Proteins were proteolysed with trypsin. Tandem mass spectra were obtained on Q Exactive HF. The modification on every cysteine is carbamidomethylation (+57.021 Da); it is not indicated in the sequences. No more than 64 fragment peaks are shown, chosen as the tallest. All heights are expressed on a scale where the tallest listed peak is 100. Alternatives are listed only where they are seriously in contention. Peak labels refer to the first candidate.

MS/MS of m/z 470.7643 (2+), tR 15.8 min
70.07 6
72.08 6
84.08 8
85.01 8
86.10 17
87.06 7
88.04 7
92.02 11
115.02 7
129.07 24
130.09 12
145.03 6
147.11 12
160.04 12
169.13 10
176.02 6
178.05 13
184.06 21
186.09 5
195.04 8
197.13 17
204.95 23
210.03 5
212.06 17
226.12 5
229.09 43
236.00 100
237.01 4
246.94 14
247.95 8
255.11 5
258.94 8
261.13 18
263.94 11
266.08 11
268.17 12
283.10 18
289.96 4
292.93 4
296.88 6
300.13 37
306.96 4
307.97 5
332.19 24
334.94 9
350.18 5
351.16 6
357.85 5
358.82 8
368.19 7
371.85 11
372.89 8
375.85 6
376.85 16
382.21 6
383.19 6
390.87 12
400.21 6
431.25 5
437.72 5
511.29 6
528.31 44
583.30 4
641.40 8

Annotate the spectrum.
immonium P: 70.07
immonium V: 72.08
immonium K-NH3: 84.08
immonium L/I: 86.10
a1: 87.06
y1-NH3: 130.09
y1: 147.11
b2-NH3: 212.06
b2: 229.09
int PVA: 268.17
b3-NH3: 283.10
b3: 300.13
y3: 332.19
int PVAN: 382.21
y5-NH3: 511.29
y5: 528.31
y6: 641.40

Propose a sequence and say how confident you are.
  NNAIPVANK (0.99)

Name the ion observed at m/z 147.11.
Assignment for m/z 147.11: y1, i.e. the last residue (K), charge 1+.

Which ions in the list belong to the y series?
y1, y3, y5 and y6.

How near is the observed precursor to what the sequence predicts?
The mass error is +0.3 ppm, as the calculated m/z is 470.7642.